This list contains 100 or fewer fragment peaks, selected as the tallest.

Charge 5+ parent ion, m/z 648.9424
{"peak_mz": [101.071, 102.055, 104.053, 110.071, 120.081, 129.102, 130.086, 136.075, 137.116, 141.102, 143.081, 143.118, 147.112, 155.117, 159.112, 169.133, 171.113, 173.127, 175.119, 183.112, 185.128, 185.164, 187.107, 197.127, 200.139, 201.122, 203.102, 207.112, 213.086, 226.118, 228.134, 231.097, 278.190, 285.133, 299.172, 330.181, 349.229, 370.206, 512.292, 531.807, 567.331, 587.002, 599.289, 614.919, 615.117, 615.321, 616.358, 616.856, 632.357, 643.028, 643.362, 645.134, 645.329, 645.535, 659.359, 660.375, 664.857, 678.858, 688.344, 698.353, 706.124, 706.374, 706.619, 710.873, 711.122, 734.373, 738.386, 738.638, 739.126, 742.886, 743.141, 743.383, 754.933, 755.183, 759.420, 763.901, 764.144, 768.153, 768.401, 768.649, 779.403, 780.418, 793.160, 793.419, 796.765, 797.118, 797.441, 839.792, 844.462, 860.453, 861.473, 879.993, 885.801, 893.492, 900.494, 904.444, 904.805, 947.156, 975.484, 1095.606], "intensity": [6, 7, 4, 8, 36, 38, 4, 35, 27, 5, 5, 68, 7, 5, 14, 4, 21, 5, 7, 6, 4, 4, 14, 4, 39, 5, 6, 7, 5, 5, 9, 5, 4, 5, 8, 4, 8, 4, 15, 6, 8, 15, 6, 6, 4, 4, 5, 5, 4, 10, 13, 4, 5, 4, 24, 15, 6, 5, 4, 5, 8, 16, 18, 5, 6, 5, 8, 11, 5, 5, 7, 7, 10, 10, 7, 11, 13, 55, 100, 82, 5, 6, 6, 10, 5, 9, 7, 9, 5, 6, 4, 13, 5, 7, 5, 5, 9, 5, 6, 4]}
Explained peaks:
  175.12 y1 +R
  531.81 y9²⁺
  567.33 y10²⁺ +A
  616.86 y11²⁺ +V
  660.38 y12²⁺ +S
  796.77 y21³⁺
  839.79 y22³⁺ +E
  947.16 y25³⁺ +QGH
  171.11 b2 +AV
  904.44 b16²⁺
  143.12 a2
  645.13 prec-H2O⁵⁺
  645.33 prec-NH3⁵⁺
  101.07 immonium Q
  102.06 immonium E
  110.07 immonium H
  136.08 immonium Y
  645.54 prec-NH3⁵⁺+i
Candidates:
1. AVTEQGHELSNEERNLLSVAYKNVVGARR as its M+1 isotope	fairly confident, 85%
Intensity explained: 20%
Measured neutral mass: 3239.676 Da (M+1 peak)
Order taken from the database: A1-V2, T3-E4, Q5-H7, L9-L16, Y21-R28

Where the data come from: The sample analysed here came from Homo sapiens. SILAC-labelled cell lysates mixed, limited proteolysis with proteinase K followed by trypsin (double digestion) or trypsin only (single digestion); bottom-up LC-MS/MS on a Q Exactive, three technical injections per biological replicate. Sample conditions: material: cell lysate; method: SILAC, Q Exactive; silac pair: MCF-10A vs MCF-7. Digestion was done with trypsin. The data were collected using HCD fragmentation.